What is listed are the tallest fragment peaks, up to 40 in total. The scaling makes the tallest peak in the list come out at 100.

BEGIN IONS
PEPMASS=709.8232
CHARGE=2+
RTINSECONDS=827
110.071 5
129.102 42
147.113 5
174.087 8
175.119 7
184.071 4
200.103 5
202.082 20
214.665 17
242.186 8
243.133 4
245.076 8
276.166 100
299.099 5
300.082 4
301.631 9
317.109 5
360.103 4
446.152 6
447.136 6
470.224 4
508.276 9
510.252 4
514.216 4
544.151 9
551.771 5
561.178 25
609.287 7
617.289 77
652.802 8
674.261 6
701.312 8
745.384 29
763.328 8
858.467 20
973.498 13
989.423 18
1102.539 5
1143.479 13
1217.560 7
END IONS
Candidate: NSDEDIKPEDTR [0.99]
Calculated mass: 1417.6321 Da
Error: -0.2 ppm
Intensity explained: 76%
Cleavages seen: 9 of 11
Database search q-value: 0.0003
Source protein: Complement C4A (Rodgers blood group) L homeolog precursor (c4a.L, Q91741)
Residues: 1593-1604
Protein's organism: Xenopus laevis
Neutral mass: 1417.632 Da
Residues the ladder does not order: P8-D10
Assignments: {"y2": 276.166, "y5": 617.289, "y6": 745.384, "b5": 561.178, "b2": 202.082, "y7": 858.467, "y8": 973.498, "b10": 1143.479, "b5-NH3": 544.151, "int(IK)": 242.186, "p-NH3^2": 701.312, "int(DE)": 245.076, "y11^2": 652.802, "a2": 174.087, "y10": 1217.560, "y1": 175.119, "y10^2": 609.287, "b4": 446.152, "b6": 674.261, "int(SDED)": 447.136, "y9": 1102.539, "b3-H2O": 299.099, "b3": 317.109, "y9^2": 551.771, "b3-NH3": 300.082, "b2-H2O": 184.071, "int(KPED)": 470.224, "int(DED)": 360.103}

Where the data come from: The sample was sourced from Xenopus laevis. Recorded for this sample: material: calvaria bone (frontoparietal); time: stage NF60 (metamorphic tadpole). The protein sample was treated with trypsin for digestion. Recorded with HCD fragmentation (instrument: Q Exactive HF-X).